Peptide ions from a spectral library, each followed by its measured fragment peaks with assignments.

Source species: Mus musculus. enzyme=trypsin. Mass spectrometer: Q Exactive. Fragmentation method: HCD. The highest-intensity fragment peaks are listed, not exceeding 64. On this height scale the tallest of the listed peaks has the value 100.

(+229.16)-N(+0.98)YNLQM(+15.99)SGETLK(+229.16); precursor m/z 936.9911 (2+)
1651.855|3 1636.832|1 1580.812|1 1579.807|1 1464.791|10 [y(11)-64] 1447.777|2 1301.736|2 1219.578|2 [b(9)-64]
1187.683|2 [y(9)-64] 1074.602|2 [y(8)-64] 1057.581|2 946.550|9 904.994|23 [prec-64(2+)] 904.487|2 896.485|6 895.990|3
882.982|1 873.531|1 872.539|2 871.472|3 869.974|1 864.522|2 863.504|5 [y(6)] 863.431|7
862.969|2 862.470|2 837.505|1 835.452|4 776.472|7 [y(5)] 772.511|1 752.412|2 735.387|8 [b(4)]
719.450|2 [y(4)] 707.392|7 [a(4)] 701.440|1 [y(4)-18] 691.398|2 622.304|14 [b(3)] 594.309|4 [a(3)] 590.408|12 [y(3)] 578.317|3
577.281|1 550.318|1 508.261|9 [b(2)] 507.278|3 489.361|12 [y(2)] 480.266|2 [a(2)] 430.286|2 376.276|28 [y(1)]
345.197|100 [b(1)] 344.194|3 331.218|2 317.202|3 [a(1)] 299.192|1 273.212|26 248.181|14 247.197|2
230.170|49 [intact tag] 229.167|1 188.160|6 186.153|4 176.160|4 175.156|2 173.150|3 136.076|2 [Imm-Y]
Confidence: high, 99%

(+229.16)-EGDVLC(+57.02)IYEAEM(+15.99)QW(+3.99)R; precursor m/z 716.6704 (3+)
1068.476|9 [y(8)-64] 1016.527|8 [b(7)] 906.413|7 905.424|9 903.446|33 [b(6)] 889.397|5 875.452|9 [a(6)] 840.368|8 [y(6)]
812.436|46 776.369|22 [y(6)-64] 743.414|50 [b(5)] 735.389|5 730.504|9 705.333|10 [y(5)-64] 688.998|5 678.366|7
640.288|9 [y(4)] 630.330|93 [b(4)] 617.419|15 602.334|6 [a(4)] 600.391|7 576.290|16 [y(4)-64] 531.262|97 [b(3)] 521.227|6
494.283|11 493.251|12 [y(3)] 489.360|14 433.175|6 407.193|5 406.721|9 405.180|5 393.234|6
388.154|8 376.276|37 372.211|5 365.194|10 [y(2)] 359.213|6 [b(1)] 348.167|13 [y(2)-17] 320.091|20 303.065|17
293.114|17 [internal YE] 275.070|6 274.122|7 [internal LC(+57.02)] 265.118|16 [internal YE-28] 249.160|10 246.127|16 [internal LC(+57.02)-28] 244.129|6 230.171|30 [intact tag]
226.119|6 201.087|6 [internal EA] 195.077|6 191.049|26 183.113|11 183.077|5 [internal EA-18] 175.119|31 [y(1)] 174.055|8
173.092|5 [internal EA-28] 158.093|5 [y(1)-17] 136.076|100 [Imm-Y] 133.043|54 [Imm-C(cam)] 120.081|12 119.049|7 116.017|6 102.056|6 [Imm-E]
Confidence: fairly high, 90%

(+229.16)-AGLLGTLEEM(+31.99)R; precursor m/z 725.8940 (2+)
1295.662|29 1293.652|27 1292.650|7 1221.625|6 1150.573|18 [y(10)] 984.596|19 [b(8)] 976.254|5 942.538|5
867.381|9 [y(7)] 771.134|5 769.305|5 742.464|25 [b(6)] 717.891|6 714.474|9 [a(6)] 698.447|5 641.419|6 [b(5)]
584.399|32 [b(4)] 501.758|5 471.314|45 [b(3)] 467.193|9 [y(3)] 455.466|5 447.651|6 443.318|31 [a(3)] 410.425|5
405.275|6 376.276|17 359.029|34 358.630|5 358.229|28 [b(2)] 338.149|57 [y(2)] 324.015|5 321.122|6 [y(2)-17]
301.208|26 [b(1)] 299.062|5 273.212|20 [a(1)] 259.092|7 [internal EE] 230.171|100 [intact tag] 206.060|23 200.473|4 188.160|6
186.153|5 183.150|4 180.640|4 179.660|5 176.160|5 175.119|36 [y(1)] 167.082|5 167.056|5
158.093|17 [y(1)-17] 148.749|4 140.468|5 136.076|8 125.832|4 120.081|5 112.088|9 [Imm-R-17] 110.072|20
105.112|5 102.056|5 [Imm-E]
Confidence: fairly high, 90%